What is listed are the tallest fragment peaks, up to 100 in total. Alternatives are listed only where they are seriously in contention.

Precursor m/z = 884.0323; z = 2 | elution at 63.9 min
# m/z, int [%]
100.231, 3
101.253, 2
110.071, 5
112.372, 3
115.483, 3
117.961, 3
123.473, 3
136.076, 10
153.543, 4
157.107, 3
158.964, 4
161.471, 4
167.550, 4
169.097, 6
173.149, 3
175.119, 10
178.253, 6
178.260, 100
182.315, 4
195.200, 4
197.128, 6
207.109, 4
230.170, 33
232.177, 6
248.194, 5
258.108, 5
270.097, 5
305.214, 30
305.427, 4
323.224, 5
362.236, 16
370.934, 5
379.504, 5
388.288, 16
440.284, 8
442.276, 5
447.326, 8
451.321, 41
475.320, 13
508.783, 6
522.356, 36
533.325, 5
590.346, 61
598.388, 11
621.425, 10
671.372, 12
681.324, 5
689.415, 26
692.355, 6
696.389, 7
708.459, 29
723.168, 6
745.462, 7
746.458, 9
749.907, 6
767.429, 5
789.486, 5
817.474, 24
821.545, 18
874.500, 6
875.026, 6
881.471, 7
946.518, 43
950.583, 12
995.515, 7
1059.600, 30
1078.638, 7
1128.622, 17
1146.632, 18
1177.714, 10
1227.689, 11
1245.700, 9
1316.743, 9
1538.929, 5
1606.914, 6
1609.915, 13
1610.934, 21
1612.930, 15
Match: (+304.21)-GLDVQEISVAK(+304.21)
P(correct): 99%
Alternative assignments: n/a
PTMs: a TMTpro tag on the N-terminus and a TMTpro tag on K11
Elemental formula: C66[13C]14H137N15[15N]4O24
Monoisotopic mass: 1766.0435 Da
Mass error: +3.7 ppm
Matched intensity: 51%
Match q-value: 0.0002
Source protein: Plasminogen (Plg, P20918)
Location: 648-658
Organism: Mus musculus
Stretches of unproven order: none
Labelled peaks:
m/z 590.35: b(3)
m/z 946.52: b(6)
m/z 451.32: y(1)
m/z 522.36: y(2)
m/z 305.21: tag ion
m/z 1059.60: b(7)
m/z 708.46: y(4)
m/z 689.42: b(4)
m/z 817.47: b(5)
m/z 821.55: y(5)
m/z 1146.63: b(8)
m/z 1128.62: b(8)-H2O
m/z 362.24: b(1)
m/z 475.32: b(2)
m/z 950.58: y(6)
m/z 1227.69: b(9)-H2O
m/z 621.43: y(3)
m/z 1177.71: y(8)
m/z 1245.70: b(9)
m/z 1316.74: b(10)
m/z 447.33: a(2)
m/z 1078.64: y(7)
m/z 875.03: precursor-H2O^2
m/z 258.11: int(QE)

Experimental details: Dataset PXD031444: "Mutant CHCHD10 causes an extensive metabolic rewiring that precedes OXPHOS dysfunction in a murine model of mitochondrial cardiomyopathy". Sampled organism(s): Mus musculus. Recorded for this sample: material: heart. Enzyme used for proteolysis: trypsin. Fragmentation by HCD; spectra measured on Orbitrap Fusion Lumos.